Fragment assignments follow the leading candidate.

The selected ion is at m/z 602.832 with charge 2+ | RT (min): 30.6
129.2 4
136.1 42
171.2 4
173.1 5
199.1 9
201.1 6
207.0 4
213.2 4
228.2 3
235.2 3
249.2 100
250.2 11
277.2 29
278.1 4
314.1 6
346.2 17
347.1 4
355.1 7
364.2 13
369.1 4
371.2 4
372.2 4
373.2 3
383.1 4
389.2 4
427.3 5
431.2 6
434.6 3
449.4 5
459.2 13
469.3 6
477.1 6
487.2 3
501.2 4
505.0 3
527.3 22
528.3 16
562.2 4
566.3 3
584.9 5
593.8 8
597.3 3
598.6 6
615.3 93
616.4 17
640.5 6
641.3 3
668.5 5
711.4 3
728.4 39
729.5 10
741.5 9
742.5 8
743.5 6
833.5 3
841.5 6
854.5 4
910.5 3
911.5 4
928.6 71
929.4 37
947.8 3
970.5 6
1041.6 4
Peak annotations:
m/z 389.2: y3 +QNK
m/z 615.3: y5 +PE
m/z 728.4: y6 +I
m/z 841.5: y7 +I
m/z 928.6: y8 +S
m/z 277.2: b2 +YI
m/z 364.2: b3 +S
m/z 129.2: y1-H2O
m/z 371.2: y3-H2O
m/z 501.2: y4-NH3
m/z 597.3: y5-H2O
m/z 711.4: y6-NH3
m/z 910.5: y8-H2O
m/z 911.5: y8-NH3
m/z 346.2: b3-H2O
m/z 459.2: b4-H2O
m/z 249.2: a2
m/z 449.4: a4
m/z 593.8: parent-H2O 2+
m/z 616.4: y5 13C
m/z 729.5: y6 13C
m/z 929.4: y8 13C
Putative peptide: YISIIPEQNK
Est. probability: 0.99
PTMs: none | Calculated mass: 1203.6499 Da | Cleavages seen: 5 of 9 | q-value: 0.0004 | Source protein: Filamentation induced by cAMP protein Fic (Ccel_2696, B8I7D9) | Organism: Ruminiclostridium cellulolyticum | Residues the ladder does not order: Y1-I2, P6-E7, Q8-K10

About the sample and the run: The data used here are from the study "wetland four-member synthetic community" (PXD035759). Proteins were cut into peptides with trypsin. Fragmentation was carried out by HCD, with LTQ Orbitrap Elite as the instrument. Low-resolution MS/MS; allow 0.5 m/z on fragment masses.